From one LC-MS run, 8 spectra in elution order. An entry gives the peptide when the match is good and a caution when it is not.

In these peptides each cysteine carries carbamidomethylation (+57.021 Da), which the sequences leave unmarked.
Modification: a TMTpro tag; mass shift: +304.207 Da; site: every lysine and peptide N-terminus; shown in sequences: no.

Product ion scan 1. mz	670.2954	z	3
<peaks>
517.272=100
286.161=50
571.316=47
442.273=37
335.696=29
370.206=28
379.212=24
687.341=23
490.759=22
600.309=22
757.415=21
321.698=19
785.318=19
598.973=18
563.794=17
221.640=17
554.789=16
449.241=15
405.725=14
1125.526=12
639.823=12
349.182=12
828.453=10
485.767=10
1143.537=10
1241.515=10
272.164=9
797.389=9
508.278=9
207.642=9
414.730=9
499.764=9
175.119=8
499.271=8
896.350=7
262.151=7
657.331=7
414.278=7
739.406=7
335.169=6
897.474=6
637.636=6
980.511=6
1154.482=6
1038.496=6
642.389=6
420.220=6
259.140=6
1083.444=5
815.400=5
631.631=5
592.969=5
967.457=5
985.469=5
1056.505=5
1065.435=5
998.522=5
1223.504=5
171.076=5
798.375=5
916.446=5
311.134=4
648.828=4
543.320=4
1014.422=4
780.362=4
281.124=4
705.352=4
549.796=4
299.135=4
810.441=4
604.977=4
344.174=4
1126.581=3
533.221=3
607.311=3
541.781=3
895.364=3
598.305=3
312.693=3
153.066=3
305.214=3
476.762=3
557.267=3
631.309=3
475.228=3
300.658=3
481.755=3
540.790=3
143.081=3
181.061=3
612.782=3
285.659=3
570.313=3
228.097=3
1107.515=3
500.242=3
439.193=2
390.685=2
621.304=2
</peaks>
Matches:
1. HEVSAS(+79.97)TQST(+79.97)PASSR, 0.99
Modified residues: phosphorylation on S6 and phosphorylation on T10 | Intensity explained: 67% | Backbone bonds with an ion: 12 of 14
Ions assigned:
| m/z | ion |
|---|---|
| 175.119 | y1 |
| 221.640 | b1++ |
| 259.140 | y5++ |
| 262.151 | y2 |
| 286.161 | b2++ |
| 300.658 | y6-H3PO4++ |
| 305.214 | intact tag |
| 335.696 | b3++ |
| 344.174 | y7-H3PO4++ |
| 349.182 | y3 |
| 370.206 | b4-H2O++ |
| 379.212 | b4++ |
| 405.725 | b5-H2O++ |
| 414.278 | a1 |
| 414.730 | b5++ |
| 420.220 | y4 |
| 442.273 | b1 |
| 449.241 | b6-H3PO4++ |
| 499.764 | b7-H3PO4++ |
| 500.242 | y5-NH3 |
| 517.272 | y5 |
| 543.320 | a2 |
| 563.794 | b8-H3PO4++ |
| 571.316 | b2 |
| 600.309 | y6-H3PO4 |
| 607.311 | b9-H3PO4++ |
| 612.782 | b8++ |
| 637.636 | precursor-H3PO4+++ |
| 642.389 | a3 |
| 687.341 | y7-H3PO4 |
| 739.406 | b4-H2O |
| 757.415 | b4 |
| 785.318 | y7 |
| 810.441 | b5-H2O |
| 815.400 | y8-H3PO4 |
| 828.453 | b5 |
| 895.364 | y8-H2O |
| 896.350 | y8-NH3 |
| 897.474 | b6-H3PO4 |
| 916.446 | y9-H3PO4 |
| 998.522 | b7-H3PO4 |
| 1014.422 | y9 |
| 1083.444 | y10-H3PO4 |
| 1126.581 | b8-H3PO4 |
| 1154.482 | y11-H3PO4 |
| 1241.515 | y12-H3PO4 |

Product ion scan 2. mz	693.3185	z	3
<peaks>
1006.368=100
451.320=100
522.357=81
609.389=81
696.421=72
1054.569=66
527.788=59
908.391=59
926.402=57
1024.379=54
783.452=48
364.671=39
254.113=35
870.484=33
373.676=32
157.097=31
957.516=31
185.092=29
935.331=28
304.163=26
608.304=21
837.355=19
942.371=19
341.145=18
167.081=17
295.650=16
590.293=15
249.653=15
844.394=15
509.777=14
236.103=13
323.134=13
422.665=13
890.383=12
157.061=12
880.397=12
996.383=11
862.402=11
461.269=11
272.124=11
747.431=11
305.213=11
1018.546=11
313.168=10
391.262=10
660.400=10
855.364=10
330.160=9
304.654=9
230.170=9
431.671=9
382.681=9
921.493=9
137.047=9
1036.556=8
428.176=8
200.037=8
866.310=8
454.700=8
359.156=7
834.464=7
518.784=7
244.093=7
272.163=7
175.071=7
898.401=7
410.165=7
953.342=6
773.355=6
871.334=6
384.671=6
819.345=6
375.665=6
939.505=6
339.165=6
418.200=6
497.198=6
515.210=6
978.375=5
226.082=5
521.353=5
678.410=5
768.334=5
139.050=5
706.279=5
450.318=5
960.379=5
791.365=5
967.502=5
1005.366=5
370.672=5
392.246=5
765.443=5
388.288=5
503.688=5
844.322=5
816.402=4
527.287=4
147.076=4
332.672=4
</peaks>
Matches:
1. SS(+79.97)M(+15.99)CSAPSSSSSAK, 0.95
2. S(+79.97)SM(+15.99)CSAPSSSSSAK, 0.05
Positional isomers that this scan does not fully resolve.
Modified residues: phosphorylation on S2 and oxidation on M3 | Intensity explained: 62% | Backbone bonds with an ion: 12 of 13
Ions assigned, taking the likeliest candidate:
| m/z | ion |
|---|---|
| 147.076 | int SS-CO |
| 157.061 | int SS-H2O |
| 157.097 | int PS-CO |
| 167.081 | int PS-H2O |
| 175.071 | int SS |
| 185.092 | int PS |
| 254.113 | int PSS-H2O |
| 272.124 | int PSS |
| 305.213 | intact tag |
| 359.156 | int PSSS |
| 392.246 | b1 |
| 451.320 | y1 |
| 461.269 | b2-H3PO4 |
| 518.784 | y8-H2O++ |
| 522.357 | y2 |
| 527.788 | y8++ |
| 608.304 | b3-H3PO4 |
| 609.389 | y3 |
| 678.410 | y4-H2O |
| 696.421 | y4 |
| 706.279 | b3 |
| 765.443 | y5-H2O |
| 768.334 | b4-H3PO4 |
| 783.452 | y5 |
| 855.364 | b5-H3PO4 |
| 866.310 | b4 |
| 870.484 | y6 |
| 926.402 | b6-H3PO4 |
| 935.331 | b5-H2O |
| 939.505 | y7-H2O |
| 953.342 | b5 |
| 957.516 | y7 |
| 960.379 | b6-CH4SO |
| 996.383 | a6 |
| 1006.368 | b6-H2O |
| 1024.379 | b6 |
| 1036.556 | y8-H2O |
| 1054.569 | y8 |

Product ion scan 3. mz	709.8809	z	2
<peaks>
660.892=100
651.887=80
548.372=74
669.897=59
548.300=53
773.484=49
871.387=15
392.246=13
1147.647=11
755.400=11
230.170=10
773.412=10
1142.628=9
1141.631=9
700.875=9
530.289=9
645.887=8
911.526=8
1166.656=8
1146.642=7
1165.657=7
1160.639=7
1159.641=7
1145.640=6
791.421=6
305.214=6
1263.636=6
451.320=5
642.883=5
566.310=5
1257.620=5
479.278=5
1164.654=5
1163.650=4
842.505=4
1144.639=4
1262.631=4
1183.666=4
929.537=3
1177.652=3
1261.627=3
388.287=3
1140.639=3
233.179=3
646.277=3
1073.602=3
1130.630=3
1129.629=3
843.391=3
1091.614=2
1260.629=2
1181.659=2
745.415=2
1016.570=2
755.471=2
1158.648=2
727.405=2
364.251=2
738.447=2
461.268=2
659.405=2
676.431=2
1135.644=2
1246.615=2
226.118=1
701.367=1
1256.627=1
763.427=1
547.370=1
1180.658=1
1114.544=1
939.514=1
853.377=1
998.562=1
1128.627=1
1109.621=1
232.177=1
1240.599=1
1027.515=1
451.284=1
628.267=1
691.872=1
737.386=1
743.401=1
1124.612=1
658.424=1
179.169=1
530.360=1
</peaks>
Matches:
1. SSS(+79.97)PQPK, 0.99
Modified residues: phosphorylation on S3 | Intensity explained: 50% | Backbone bonds with an ion: 6 of 6
Ions assigned:
| m/z | ion |
|---|---|
| 226.118 | int PQ |
| 305.214 | intact tag |
| 364.251 | a1 |
| 392.246 | b1 |
| 451.284 | a2 |
| 451.320 | y1 |
| 461.268 | b2-H2O |
| 479.278 | b2 |
| 530.360 | y2-H2O |
| 548.300 | b3-H3PO4 |
| 548.372 | y2 |
| 628.267 | b3-H2O |
| 646.277 | b3 |
| 658.424 | y3-H2O |
| 659.405 | y3-NH3 |
| 660.892 | precursor-H3PO4++ |
| 676.431 | y3 |
| 700.875 | precursor-H2O++ |
| 701.367 | precursor-NH3++ |
| 755.471 | y4-H2O |
| 773.412 | b5-H3PO4 |
| 773.484 | y4 |
| 842.505 | y5-H3PO4 |
| 843.391 | a5 |
| 853.377 | b5-H2O |
| 871.387 | b5 |
| 929.537 | y6-H3PO4 |
| 1027.515 | y6 |

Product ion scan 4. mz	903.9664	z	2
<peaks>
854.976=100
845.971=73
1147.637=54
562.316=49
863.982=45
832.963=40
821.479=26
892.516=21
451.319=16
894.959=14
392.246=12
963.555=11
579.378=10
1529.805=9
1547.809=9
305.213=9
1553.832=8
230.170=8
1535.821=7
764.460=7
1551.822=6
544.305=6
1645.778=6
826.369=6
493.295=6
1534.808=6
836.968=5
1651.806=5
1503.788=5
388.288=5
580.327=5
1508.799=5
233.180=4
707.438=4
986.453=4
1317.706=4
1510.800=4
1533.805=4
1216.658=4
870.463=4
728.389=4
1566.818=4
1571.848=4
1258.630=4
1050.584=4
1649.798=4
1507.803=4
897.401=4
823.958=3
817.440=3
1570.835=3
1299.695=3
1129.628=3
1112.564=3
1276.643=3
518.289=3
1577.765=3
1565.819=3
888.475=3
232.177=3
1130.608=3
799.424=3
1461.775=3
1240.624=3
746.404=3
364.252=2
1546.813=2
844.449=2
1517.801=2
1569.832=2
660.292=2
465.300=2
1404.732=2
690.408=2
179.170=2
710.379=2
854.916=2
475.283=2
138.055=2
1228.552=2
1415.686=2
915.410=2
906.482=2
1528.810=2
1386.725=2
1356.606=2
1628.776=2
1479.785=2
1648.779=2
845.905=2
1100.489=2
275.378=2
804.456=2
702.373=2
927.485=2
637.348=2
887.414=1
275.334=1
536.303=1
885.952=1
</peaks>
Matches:
1. STS(+79.97)PSAAGGQQK, 0.99
Modified residues: phosphorylation on S3 | Intensity explained: 53% | Backbone bonds with an ion: 11 of 11
Ions assigned:
| m/z | ion |
|---|---|
| 305.213 | intact tag |
| 364.252 | a1 |
| 392.246 | b1 |
| 451.319 | y1 |
| 465.300 | a2 |
| 475.283 | b2-H2O |
| 493.295 | b2 |
| 562.316 | b3-H3PO4 |
| 579.378 | y2 |
| 660.292 | b3 |
| 690.408 | y3-NH3 |
| 707.438 | y3 |
| 746.404 | b5-H3PO4 |
| 764.460 | y4 |
| 804.456 | y5-NH3 |
| 817.440 | b6-H3PO4 |
| 821.479 | y5 |
| 826.369 | b5-H2O |
| 854.976 | precursor-H3PO4++ |
| 887.414 | a6 |
| 888.475 | b7-H3PO4 |
| 892.516 | y6 |
| 894.959 | precursor-H2O++ |
| 897.401 | b6-H2O |
| 915.410 | b6 |
| 963.555 | y7 |
| 986.453 | b7 |
| 1050.584 | y8 |
| 1100.489 | b9 |
| 1129.628 | y9-H2O |
| 1130.608 | y9-NH3 |
| 1147.637 | y9 |
| 1216.658 | y10-H3PO4 |
| 1228.552 | b10 |
| 1258.630 | b11-H3PO4 |
| 1317.706 | y11-H3PO4 |
| 1356.606 | b11 |
| 1415.686 | y11 |

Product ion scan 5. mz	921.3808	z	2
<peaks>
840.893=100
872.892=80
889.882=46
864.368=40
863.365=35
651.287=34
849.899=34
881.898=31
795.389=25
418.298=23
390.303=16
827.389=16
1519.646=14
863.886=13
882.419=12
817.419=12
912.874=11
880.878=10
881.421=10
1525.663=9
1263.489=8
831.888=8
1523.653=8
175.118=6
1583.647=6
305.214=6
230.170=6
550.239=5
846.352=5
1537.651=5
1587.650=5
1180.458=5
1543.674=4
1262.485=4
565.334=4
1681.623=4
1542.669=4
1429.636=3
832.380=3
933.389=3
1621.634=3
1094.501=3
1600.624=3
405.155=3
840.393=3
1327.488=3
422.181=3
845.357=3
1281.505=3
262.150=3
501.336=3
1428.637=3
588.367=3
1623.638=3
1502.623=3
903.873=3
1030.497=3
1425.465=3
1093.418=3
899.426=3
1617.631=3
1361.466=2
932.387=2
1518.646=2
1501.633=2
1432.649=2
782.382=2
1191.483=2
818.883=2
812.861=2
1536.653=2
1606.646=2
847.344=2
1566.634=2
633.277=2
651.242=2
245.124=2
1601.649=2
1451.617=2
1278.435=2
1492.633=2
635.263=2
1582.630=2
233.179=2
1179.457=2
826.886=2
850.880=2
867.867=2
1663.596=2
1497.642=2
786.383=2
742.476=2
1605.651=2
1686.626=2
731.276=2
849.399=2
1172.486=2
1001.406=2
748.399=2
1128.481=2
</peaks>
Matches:
1. IM(+15.99)SCS(+79.97)PDTQCSR, 0.90
2. IM(+15.99)S(+79.97)CSPDTQCSR, 0.10
Positional isomers that this scan does not fully resolve.
Modified residues: oxidation on M2 and phosphorylation on S5 | Intensity explained: 22% | Backbone bonds with an ion: 8 of 11
Ions assigned, taking the likeliest candidate:
| m/z | ion |
|---|---|
| 175.118 | y1 |
| 245.124 | y2-NH3 |
| 262.150 | y2 |
| 305.214 | intact tag |
| 390.303 | a1 |
| 405.155 | y3-NH3 |
| 418.298 | b1 |
| 422.181 | y3 |
| 501.336 | b2-CH4SO |
| 550.239 | y4 |
| 565.334 | b2 |
| 588.367 | b3-CH4SO |
| 633.277 | y5-H2O |
| 651.287 | y5 |
| 748.399 | b4-CH4SO |
| 845.357 | y7-H2O |
| 863.365 | y7 |
| 881.421 | b5-H3PO4 |
| 912.874 | precursor-NH3++ |
| 932.387 | y8-H3PO4 |
| 1179.457 | y10-H3PO4 |
| 1191.483 | b7 |

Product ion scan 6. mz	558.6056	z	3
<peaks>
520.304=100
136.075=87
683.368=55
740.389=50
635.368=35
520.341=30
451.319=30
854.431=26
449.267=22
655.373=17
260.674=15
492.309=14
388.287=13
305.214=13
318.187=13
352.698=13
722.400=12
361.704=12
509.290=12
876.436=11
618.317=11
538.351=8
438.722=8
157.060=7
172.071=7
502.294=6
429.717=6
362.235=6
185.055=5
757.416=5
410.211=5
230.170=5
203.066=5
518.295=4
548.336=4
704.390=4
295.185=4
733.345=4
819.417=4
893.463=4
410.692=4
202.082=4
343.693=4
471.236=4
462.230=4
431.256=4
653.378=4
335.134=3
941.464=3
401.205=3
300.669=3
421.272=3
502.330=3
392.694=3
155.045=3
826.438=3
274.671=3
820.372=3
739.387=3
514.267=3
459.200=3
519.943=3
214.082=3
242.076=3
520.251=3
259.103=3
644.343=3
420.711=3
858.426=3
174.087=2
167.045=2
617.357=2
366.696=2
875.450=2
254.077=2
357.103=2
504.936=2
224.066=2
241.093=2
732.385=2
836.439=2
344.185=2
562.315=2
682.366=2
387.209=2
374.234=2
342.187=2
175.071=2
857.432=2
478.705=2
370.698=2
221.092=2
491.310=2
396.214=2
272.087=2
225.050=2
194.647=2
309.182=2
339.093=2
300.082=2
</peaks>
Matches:
1. GSAYGNSDS(+79.97)K, 0.99
Modified residues: phosphorylation on S9 | Intensity explained: 73% | Backbone bonds with an ion: 9 of 9
Ions assigned:
| m/z | ion |
|---|---|
| 136.075 | imm Y |
| 172.071 | int GN |
| 174.087 | int NS-CO |
| 175.071 | int SD-CO |
| 185.055 | int SD-H2O |
| 202.082 | int NS |
| 203.066 | int SD |
| 221.092 | int YG |
| 241.093 | int GNS-H2O |
| 259.103 | int GNS |
| 260.674 | y2-H3PO4++ |
| 305.214 | intact tag |
| 318.187 | y3-H3PO4++ |
| 335.134 | int YGN |
| 361.704 | y4-H3PO4++ |
| 362.235 | b1 |
| 410.692 | y4++ |
| 421.272 | a2 |
| 431.256 | b2-H2O |
| 449.267 | b2 |
| 451.319 | y1 |
| 459.200 | y5-NH3++ |
| 492.309 | a3 |
| 502.294 | b3-H2O |
| 520.304 | b3 |
| 520.341 | y2-H3PO4 |
| 618.317 | y2 |
| 635.368 | y3-H3PO4 |
| 655.373 | a4 |
| 683.368 | b4 |
| 722.400 | y4-H3PO4 |
| 733.345 | y3 |
| 740.389 | b5 |
| 820.372 | y4 |
| 826.438 | a6 |
| 854.431 | b6 |
| 893.463 | y6-H3PO4 |
| 941.464 | b7 |

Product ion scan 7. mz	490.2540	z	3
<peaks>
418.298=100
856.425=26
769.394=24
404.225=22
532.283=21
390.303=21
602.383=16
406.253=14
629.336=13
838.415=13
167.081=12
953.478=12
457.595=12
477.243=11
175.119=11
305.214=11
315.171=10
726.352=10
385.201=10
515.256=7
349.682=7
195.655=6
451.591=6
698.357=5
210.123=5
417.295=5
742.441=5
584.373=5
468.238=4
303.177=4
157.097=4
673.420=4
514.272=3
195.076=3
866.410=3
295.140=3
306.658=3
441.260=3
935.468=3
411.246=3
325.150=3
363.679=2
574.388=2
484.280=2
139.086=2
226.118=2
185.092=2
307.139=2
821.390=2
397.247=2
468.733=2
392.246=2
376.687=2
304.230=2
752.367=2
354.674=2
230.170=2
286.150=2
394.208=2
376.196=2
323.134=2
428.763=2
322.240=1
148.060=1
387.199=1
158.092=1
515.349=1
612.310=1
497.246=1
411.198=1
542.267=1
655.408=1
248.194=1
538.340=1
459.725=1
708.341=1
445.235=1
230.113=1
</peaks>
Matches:
1. IPSAS(+79.97)PQTQR, 0.99
Modified residues: phosphorylation on S5 | Intensity explained: 75% | Backbone bonds with an ion: 9 of 9
Ions assigned:
| m/z | ion |
|---|---|
| 157.097 | int PS-CO |
| 158.092 | y1-NH3 |
| 167.081 | int PS-H2O |
| 175.119 | y1 |
| 185.092 | int PS |
| 226.118 | int PQ |
| 230.113 | int QT |
| 286.150 | y2-NH3 |
| 303.177 | y2 |
| 305.214 | intact tag |
| 306.658 | y5-NH3++ |
| 315.171 | y5++ |
| 349.682 | y6-H3PO4++ |
| 385.201 | y7-H3PO4++ |
| 387.199 | y3-NH3 |
| 390.303 | a1 |
| 404.225 | y3 |
| 418.298 | b1 |
| 457.595 | precursor-H3PO4+++ |
| 477.243 | y9-H3PO4++ |
| 514.272 | y4-H2O |
| 515.256 | y4-NH3 |
| 515.349 | b2 |
| 532.283 | y4 |
| 574.388 | a3 |
| 584.373 | b3-H2O |
| 602.383 | b3 |
| 612.310 | y5-NH3 |
| 629.336 | y5 |
| 655.408 | b4-H2O |
| 673.420 | b4 |
| 698.357 | y6-H3PO4 |
| 742.441 | b5-H3PO4 |
| 769.394 | y7-H3PO4 |
| 856.425 | y8-H3PO4 |
| 953.478 | y9-H3PO4 |

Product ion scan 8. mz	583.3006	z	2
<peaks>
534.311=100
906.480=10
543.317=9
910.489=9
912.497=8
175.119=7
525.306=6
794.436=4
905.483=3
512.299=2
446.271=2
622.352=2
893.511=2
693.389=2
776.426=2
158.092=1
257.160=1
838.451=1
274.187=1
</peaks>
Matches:
1. TFS(+79.97)ATVR, 0.50
2. T(+79.97)FSATVR, 0.50
Positional isomers that this scan does not fully resolve.
Ions assigned, taking the likeliest candidate:
| m/z | ion |
|---|---|
| 158.092 | y1-NH3 |
| 175.119 | y1 |
| 257.160 | y2-NH3 |
| 274.187 | y2 |
| 446.271 | y4 |
| 534.311 | precursor-H3PO4++ |
| 622.352 | b3-H3PO4 |
| 693.389 | b4-H3PO4 |
| 794.436 | b5-H3PO4 |
| 893.511 | b6-H3PO4 |

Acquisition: Sample: Homo sapiens. Recorded for this sample: run type: fraction series; extract: Fe-NTA phosphopeptide enrichment; fraction: 18. Peptides were produced with trypsin as the protease. Tandem mass spectra were obtained on Orbitrap Ascend by means of HCD fragmentation.